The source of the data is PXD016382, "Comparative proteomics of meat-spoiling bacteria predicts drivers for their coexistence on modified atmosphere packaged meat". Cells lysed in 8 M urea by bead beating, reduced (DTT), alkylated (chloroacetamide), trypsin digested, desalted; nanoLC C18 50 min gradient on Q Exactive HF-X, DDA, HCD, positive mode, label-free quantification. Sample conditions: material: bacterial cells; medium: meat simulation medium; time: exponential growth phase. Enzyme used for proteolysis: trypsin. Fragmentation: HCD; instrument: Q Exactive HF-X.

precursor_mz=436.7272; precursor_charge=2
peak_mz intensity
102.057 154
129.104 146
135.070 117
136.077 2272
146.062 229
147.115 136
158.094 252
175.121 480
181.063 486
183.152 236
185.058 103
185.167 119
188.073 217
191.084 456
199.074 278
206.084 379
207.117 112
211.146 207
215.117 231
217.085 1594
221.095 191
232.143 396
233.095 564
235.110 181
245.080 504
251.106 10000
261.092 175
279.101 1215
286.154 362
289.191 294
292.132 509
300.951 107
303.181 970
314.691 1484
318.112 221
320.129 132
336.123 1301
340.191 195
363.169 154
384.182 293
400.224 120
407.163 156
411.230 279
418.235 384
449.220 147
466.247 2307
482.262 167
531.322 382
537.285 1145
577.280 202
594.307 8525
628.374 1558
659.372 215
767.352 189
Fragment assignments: 102.057 = Imm-E, 129.104 = y1-H2O, 147.115 = y1, 217.085 = a2, 245.080 = b2, 289.191 = y3, 314.691 = y6++, 400.224 = y4-H2O, 418.235 = y4, 531.322 = y5, 628.374 = y6
Possible identities:
1) DEPLEAAK, 90%
Molecular formula: C37H61N9O15; Monoisotopic mass: 871.4287 Da; Precursor error: +12.7 ppm; Explained intensity: 16%; Measured neutral mass: 871.440 Da